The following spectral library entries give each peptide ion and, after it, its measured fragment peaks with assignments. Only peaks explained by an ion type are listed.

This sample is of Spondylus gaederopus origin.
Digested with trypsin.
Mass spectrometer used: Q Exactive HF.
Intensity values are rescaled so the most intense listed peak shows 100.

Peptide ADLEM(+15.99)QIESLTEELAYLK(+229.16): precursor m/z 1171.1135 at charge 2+
101.071  14 <imm Q>
136.076  18 <imm Y>
230.171  26 <intact tag>
259.075  17 <int. EM(+15.99)-H2O>
276.102  36 <int. M(+15.99)Q>
277.086  14 <int. EM(+15.99)>
300.155  17 <b3>
358.161  8 <int. DLE>
360.140  7 <int. TEE>
372.159  8 <int. LEM(+15.99)-H2O>
376.276  100 <y1>
387.133  24 <int. EM(+15.99)Q-H2O>
389.185  24 <int. M(+15.99)QI>
390.170  12 <int. LEM(+15.99)>
405.144  12 <int. EM(+15.99)Q>
411.188  10 <b4-H2O>
429.198  23 <b4>
489.360  78 <y2>
505.197  7 <int. DLEM(+15.99)>
512.236  10 <b5-CH4SO>
518.228  14 <int. LEM(+15.99)Q>
576.234  19 <b5>
640.294  13 <b6-CH4SO>
652.423  80 <y3>
704.293  17 <b6>
723.461  62 <y4>
836.545  32 <y5>
965.588  21 <y6>
1094.631  20 <y7>
1195.679  40 <y8>
1308.763  13 <y9>
1395.796  26 <y10>
1524.838  21 <y11>
Match confidence: almost certain

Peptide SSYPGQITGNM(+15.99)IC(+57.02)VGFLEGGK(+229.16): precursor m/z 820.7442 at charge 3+
101.072  9 <imm Q>
120.081  55 <imm F>
133.043  14 <imm C(cam)>
136.076  80 <imm Y>
177.102  7 <int. GF-CO>
205.098  6 <int. GF>
215.139  7 <int. IT>
230.170  37 <intact tag>
232.111  8 <int. C(+57.02)V-CO>
243.134  6 <int. LE>
260.106  7 <int. C(+57.02)V>
273.119  5 <int. TGN>
283.140  40 <int. PGQ>
317.128  10 <int. C(+57.02)VG>
319.107  6 <int. GNM(+15.99)>
320.124  13 <b3-H2O>
376.276  21 <y1>
396.225  13 <int. PGQI>
420.155  10 <int. TGNM(+15.99)>
433.298  30 <y2>
490.319  100 <y3>
497.273  5 <int. PGQIT>
601.352  12 <y4-H2O>
602.259  4 <b6-H2O>
619.362  68 <y4>
732.447  27 <y5>
733.353  4 <b7>
879.515  8 <y6>
936.536  25 <y7>
1035.606  7 <y8>
1152.502  6 <b11>
1195.637  6 <y9>
Match confidence: almost certain